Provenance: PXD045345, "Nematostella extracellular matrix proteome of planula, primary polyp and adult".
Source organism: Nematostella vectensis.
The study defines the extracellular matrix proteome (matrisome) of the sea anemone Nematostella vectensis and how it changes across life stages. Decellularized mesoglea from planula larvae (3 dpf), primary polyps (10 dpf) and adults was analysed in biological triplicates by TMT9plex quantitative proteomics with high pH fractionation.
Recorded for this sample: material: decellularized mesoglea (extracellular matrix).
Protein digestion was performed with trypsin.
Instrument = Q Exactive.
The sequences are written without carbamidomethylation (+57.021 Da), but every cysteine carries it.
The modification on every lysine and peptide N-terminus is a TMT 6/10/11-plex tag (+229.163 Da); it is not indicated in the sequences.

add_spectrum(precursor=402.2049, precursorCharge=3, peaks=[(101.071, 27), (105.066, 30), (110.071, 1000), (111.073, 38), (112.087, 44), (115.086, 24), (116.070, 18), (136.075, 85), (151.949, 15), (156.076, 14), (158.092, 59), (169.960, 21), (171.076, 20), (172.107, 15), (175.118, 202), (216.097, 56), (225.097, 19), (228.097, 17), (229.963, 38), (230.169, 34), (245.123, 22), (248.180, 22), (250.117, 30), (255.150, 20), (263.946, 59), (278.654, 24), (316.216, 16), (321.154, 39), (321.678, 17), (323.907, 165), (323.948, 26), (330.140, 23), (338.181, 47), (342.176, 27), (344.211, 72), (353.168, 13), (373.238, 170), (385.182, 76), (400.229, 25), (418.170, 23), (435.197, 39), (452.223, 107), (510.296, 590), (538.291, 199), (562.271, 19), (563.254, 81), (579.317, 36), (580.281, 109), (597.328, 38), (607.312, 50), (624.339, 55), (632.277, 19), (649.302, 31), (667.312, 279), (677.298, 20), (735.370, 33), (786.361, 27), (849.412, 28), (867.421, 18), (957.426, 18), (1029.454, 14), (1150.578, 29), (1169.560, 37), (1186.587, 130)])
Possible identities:
1. GGGHSQNYR - very high, 99%
PTMs: only the fixed ones
Elemental formula: C47[13C]4H78N17[15N]O16
Calculated monoisotopic mass: 1203.5948 Da
Precursor error: -1.6 ppm
Bond coverage: 6 of 8
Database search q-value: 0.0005
Protein: Ribosomal protein L2 C-terminal domain-containing protein (NEMVEDRAFT_v1g35830, A7RI04)
Location: 14-22
Protein's organism: Nematostella vectensis
Residues whose order the peaks leave open: G1-G2, G3-H4
Assigned peaks: 110.071 (imm(H)) | 510.296 (a(4)) | 667.312 (y(5)) | 175.118 (y(1)) | 538.291 (b(4)) | 373.238 (a(3)) | 580.281 (y(4)) | 452.223 (y(3)) | 136.075 (imm(Y)) | 563.254 (y(4)-NH3) | 344.211 (b(2)) | 158.092 (y(1)-NH3) | 216.097 (int(SQ)) | 607.312 (b(5)-H2O) | 338.181 (y(2)) | 112.087 (imm(R-NH3)) | 435.197 (y(3)-NH3) | 321.154 (y(2)-NH3) | 111.073 (imm(H) isotope) | 230.169 (whole tag) | 735.370 (b(6)-H2O) | 649.302 (y(5)-H2O) | 849.412 (b(7)-H2O) | 101.071 (imm(Q)) | 786.361 (y(6)-H2O) | 330.140 (int(SQN)) | 225.097 (int(HS)) | 562.271 (y(4)-H2O) | 867.421 (b(7)) | 316.216 (a(2))